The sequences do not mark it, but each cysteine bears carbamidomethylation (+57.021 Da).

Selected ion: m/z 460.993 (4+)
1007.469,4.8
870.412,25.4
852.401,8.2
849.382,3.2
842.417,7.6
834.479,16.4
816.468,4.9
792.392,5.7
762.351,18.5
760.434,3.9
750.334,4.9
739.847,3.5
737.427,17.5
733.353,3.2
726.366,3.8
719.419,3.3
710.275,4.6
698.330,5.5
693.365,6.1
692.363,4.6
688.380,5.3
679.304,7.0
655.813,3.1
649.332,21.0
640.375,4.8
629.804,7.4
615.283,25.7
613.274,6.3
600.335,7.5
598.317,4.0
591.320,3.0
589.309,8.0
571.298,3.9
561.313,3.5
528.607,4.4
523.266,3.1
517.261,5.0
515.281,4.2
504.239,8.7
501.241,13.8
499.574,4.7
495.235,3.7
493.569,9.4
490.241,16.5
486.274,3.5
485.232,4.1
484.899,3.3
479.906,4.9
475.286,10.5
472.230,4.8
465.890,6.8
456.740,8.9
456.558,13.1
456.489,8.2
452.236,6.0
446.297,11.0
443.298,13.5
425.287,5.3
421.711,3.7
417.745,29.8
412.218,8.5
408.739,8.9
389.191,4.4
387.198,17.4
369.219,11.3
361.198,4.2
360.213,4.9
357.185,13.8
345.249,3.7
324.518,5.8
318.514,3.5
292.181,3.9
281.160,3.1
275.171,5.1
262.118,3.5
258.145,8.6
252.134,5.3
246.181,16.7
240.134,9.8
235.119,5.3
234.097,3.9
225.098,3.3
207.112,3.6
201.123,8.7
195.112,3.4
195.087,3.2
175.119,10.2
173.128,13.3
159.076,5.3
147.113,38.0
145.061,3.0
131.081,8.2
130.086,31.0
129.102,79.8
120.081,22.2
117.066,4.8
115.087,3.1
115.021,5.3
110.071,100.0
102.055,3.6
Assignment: GSIKEMSHHPPGHTVVK
Probability correct: 0.99
Modified residues: none; Molecular formula: C80H129N25O23S; Theoretical neutral mass: 1839.9414 Da; Explained intensity: 63%; Taxon: Homo sapiens; Residues whose order the peaks leave open: G1-S2, K4-E5
Matched peaks:
- y1+, 147.113
- y2+, 246.181
- y3+, 345.249
- y3++, 173.128
- y4+, 446.297
- y5++, 292.181
- y6+, 640.375
- y7+, 737.427
- y7++, 369.219
- y8+, 834.479
- y8++, 417.745
- y9++, 486.274
- y9+++, 324.518
- y11++, 598.317
- y14+++, 528.607
- b2+, 145.061
- b3+, 258.145
- b5+, 515.281
- b7+, 733.353
- b8+, 870.412
- b9+, 1007.469
- b9++, 504.239
- b12++, 629.804
- b13++, 698.330
- b13+++, 465.890
- b14+++, 499.574
- y1-H2O+, 129.102
- y1-NH3+, 130.086
- y7-H2O+, 719.419
- y7-H2O++, 360.213
- y8-H2O+, 816.468
- y8-H2O++, 408.739
- y11-H2O++, 589.309
- b3-H2O+, 240.134
- b8-H2O+, 852.401
- b9-H2O++, 495.235
- b14-H2O++, 739.847
- a2+, 117.066
- a8+, 842.417
- p-H2O++++, 456.489
- p-NH3++++, 456.740
- internal-GH, 195.087
- internal-PP, 195.112
- internal-SI, 201.123
- internal-SH, 225.098
- internal-HP, 235.119
- internal-PPG, 252.134
- internal-HPPG, 389.191
- internal-PPGHT, 490.241
- internal-PGHTVV, 591.320
- imm. E, 102.055
- imm. H, 110.071

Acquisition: The sample analysed here came from Homo sapiens. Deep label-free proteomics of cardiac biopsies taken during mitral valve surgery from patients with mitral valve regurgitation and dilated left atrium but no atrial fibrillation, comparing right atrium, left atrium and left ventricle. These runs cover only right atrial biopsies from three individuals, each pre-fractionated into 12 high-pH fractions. The sample: material: right atrium biopsy; clinical group: mitral valve regurgitation; fraction: 9. Proteins were cut into peptides with trypsin. Instrument: Q Exactive; fragmentation: HCD.